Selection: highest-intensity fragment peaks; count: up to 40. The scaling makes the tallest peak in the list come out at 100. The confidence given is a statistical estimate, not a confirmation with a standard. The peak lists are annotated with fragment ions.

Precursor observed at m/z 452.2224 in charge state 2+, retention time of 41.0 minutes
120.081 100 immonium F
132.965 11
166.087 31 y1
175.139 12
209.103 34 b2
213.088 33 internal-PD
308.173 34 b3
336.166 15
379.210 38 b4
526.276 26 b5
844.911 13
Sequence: AHVAFPDF
Estimated probability: 0.99
PTMs: none
Elemental formula: C44H58N10O11
Theoretical neutral mass: 902.4287 Da
Backbone bonds with an ion: 5 of 7
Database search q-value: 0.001
Species: Homo sapiens
Neutral mass: 902.430 Da
Peptide ends: one end was not made by the enzyme
Residues whose order the peaks leave open: A1-H2, P6-D7

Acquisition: Material from Homo sapiens was analysed. Products resuspended in water, centrifuged into soluble and insoluble fractions; SDS boiling, bead-beating, FASP trypsin/LysC digestion, C18 cleanup; label-free DDA on Vanquish Neo nanoLC with EASY-Spray C18 column and Orbitrap Exploris 480. Digestion: trypsin. Fragmentation: HCD; instrument: Orbitrap Exploris 480.